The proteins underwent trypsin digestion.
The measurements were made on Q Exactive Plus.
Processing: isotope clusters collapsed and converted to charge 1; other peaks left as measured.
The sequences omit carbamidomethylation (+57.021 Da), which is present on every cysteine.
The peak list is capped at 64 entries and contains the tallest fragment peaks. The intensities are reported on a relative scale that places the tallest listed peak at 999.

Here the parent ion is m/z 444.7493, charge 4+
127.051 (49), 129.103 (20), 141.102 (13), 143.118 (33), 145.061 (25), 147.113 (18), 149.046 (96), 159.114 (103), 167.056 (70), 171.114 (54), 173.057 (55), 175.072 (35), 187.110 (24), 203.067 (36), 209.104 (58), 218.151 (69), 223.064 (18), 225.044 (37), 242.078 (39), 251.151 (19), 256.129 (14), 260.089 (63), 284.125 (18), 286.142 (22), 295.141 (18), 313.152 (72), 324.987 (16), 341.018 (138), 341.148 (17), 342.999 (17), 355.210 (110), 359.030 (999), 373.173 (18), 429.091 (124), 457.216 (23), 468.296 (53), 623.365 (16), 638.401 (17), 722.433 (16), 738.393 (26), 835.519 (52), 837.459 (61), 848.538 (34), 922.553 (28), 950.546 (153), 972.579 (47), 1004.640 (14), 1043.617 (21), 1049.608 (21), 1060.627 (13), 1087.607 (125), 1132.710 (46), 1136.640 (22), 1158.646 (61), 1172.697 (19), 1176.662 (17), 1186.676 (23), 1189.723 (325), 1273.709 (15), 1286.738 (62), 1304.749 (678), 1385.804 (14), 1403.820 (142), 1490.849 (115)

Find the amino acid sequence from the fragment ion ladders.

A neutral mass of 1774.968 Da follows from the precursor at m/z 444.7493 with charge 4+.

The y ladder begins at 19.018 (water plus a proton) and is read from the C-terminus:
y1 147.113: +128.095 = K
y2 218.151: +71.038 = A
y3 355.210: +137.059 = H
y4 468.296: +113.086 = L/I
y6 638.401: +170.105 = a gap that fits A + V, or G + L/I (order open)
y8 848.538: +210.137 = a gap that fits L/I + P (order open)
y9 1004.640: +156.102 = R
y10 1132.710: +128.070 = Q
y11 1189.723: +57.013 = G
y12 1304.749: +115.026 = D
y13 1403.820: +99.071 = V
y14 1490.849: +87.029 = S
From the end of the y ladder to the whole peptide (MH+): 285.13 = a gap that fits E + R (order open)

From a start of one proton (1.007), the b ions read from the N-terminal end:
b2 171.114: +170.107 = a gap that fits A + V, or G + L/I (order open)
b3 286.142: +115.028 = D
b4 373.173: +87.031 = S

Sequence with mass gaps: [170.107]DSVDGQR[210.137][170.105]LHAK. Each L may be isoleucine.

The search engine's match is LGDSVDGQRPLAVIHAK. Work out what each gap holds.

LG weighs 170.106, for the gap of 170.107.
PL weighs 210.137, for the gap of 210.137.
AV weighs 170.106, for the gap of 170.105.
The whole peptide comes to 1774.969 Da, against 1774.968 measured.

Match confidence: very high, 99%
Fragment matches: 129.103: y1-H2O, 143.118: a2, 147.113: y1, 171.114: b2, 218.151: y2, 242.078: internal-GDS-H2O, 260.089: internal-GDS, 286.142: b3, 355.210: y3, 373.173: b4, 457.216: internal-DGQR, 468.296: y4, 638.401: y6, 848.538: y8, 1004.640: y9, 1132.710: y10, 1172.697: y11-NH3, 1189.723: y11, 1286.738: y12-H2O, 1304.749: y12, 1385.804: y13-H2O, 1403.820: y13, 1490.849: y14